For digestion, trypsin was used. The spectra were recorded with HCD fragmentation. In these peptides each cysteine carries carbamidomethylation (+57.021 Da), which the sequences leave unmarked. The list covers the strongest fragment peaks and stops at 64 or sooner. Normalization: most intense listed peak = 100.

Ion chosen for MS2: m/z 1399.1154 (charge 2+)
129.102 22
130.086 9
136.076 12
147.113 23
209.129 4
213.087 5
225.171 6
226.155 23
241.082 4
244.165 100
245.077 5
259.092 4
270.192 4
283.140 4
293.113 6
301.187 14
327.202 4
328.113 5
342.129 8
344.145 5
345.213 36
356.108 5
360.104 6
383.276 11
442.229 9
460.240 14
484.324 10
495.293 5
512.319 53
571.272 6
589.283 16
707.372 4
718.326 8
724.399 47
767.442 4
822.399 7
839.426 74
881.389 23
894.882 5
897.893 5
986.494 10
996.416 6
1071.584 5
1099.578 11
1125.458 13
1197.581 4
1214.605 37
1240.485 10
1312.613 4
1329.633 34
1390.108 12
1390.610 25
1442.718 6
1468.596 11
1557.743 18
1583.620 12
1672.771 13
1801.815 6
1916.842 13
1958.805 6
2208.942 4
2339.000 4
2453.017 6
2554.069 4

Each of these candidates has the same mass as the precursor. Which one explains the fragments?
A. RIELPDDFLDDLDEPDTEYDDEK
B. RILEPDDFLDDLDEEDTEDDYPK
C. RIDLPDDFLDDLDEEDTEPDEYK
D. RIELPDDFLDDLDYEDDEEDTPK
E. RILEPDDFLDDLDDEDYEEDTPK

E, namely RILEPDDFLDDLDDEDYEEDTPK. Per candidate, the matched b and y ions number 15 for A, 18 for B, 8 for C, 23 for D and 30 for E.

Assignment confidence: 99%
Peak identities:
y1-H2O: 129.102
y1-NH3: 130.086
imm Y: 136.076
y1: 147.113
PD internal: 213.087
y2-H2O: 226.155
EE-H2O internal: 241.082
y2: 244.165
DE internal: 245.077
EE internal: 259.092
b2: 270.192
YE internal: 293.113
y3-H2O: 327.202
PDD internal: 328.113
EPD internal: 342.129
LDD internal: 344.145
y3: 345.213
DDE internal: 360.104
b3: 383.276
y4-H2O: 442.229
y4: 460.240
a4: 484.324
b4-NH3: 495.293
b4: 512.319
y5-H2O: 571.272
y5: 589.283
b6-NH3: 707.372
y6: 718.326
b6: 724.399
b7-NH3: 822.399
b7: 839.426
y7: 881.389
b8: 986.494
y8: 996.416
a9: 1071.584
b9: 1099.578
y9: 1125.458
b10-NH3: 1197.581
b10: 1214.605
y10: 1240.485
b11-NH3: 1312.613
b11: 1329.633
parent-H2O 2+: 1390.108
parent-NH3 2+: 1390.610
b12: 1442.718
y12: 1468.596
b13: 1557.743
y13: 1583.620
b14: 1672.771
b15: 1801.815
b16: 1916.842
y16: 1958.805
b18: 2208.942
b20: 2453.017
b21: 2554.069